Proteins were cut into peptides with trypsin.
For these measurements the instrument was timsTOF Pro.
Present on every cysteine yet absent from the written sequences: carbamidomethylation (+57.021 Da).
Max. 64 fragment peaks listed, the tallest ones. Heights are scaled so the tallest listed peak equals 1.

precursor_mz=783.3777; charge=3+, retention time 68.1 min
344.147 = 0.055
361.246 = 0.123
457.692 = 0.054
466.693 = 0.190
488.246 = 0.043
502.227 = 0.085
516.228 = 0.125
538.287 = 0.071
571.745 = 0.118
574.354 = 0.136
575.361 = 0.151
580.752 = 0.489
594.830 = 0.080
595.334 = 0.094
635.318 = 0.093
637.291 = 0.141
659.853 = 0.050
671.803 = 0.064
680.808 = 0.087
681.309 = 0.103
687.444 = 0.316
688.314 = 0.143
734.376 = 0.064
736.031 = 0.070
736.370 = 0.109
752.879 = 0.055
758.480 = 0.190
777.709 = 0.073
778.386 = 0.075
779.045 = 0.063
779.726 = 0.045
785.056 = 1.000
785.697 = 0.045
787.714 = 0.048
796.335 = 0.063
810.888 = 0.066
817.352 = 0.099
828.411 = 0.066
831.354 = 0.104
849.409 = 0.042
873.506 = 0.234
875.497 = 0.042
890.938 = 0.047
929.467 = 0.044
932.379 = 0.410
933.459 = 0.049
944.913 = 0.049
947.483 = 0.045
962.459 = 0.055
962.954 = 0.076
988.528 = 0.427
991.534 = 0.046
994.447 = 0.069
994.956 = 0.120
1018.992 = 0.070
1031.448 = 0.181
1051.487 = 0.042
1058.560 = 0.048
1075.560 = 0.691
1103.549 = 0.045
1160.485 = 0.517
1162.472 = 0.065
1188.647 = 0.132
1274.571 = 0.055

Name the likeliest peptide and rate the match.
1. IRCEEEDVEISDDALNVLTK, 99%

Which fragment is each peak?
- y10, 1075.560
- b9, 1160.485
- b9++, 580.752
- y9, 988.528
- b7, 932.379
- y6, 687.444
- y8, 873.506
- b7++, 466.693
- y7, 758.480
- b8, 1031.448
- b5, 688.314
- b10++, 637.291
- y5, 574.354
- y11, 1188.647
- b8++, 516.228
- y3, 361.246
- b17++ M+1, 994.956
- b9-H2O++, 571.745
- b14++, 831.354
- b11++ M+1, 681.309
- b6, 817.352
- y11++ M+1, 595.334
- b11++, 680.808
- y11++, 594.830
- precursor-NH3+++, 777.709
- y10++, 538.287
- b17++, 994.447
- b11-H2O++, 671.803
- internal EDV, 344.147
- b7-H2O++, 457.692
- b16++, 944.913

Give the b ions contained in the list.
b5, b6, b7, b8, b9, b10, b11, b14, b16 and b17.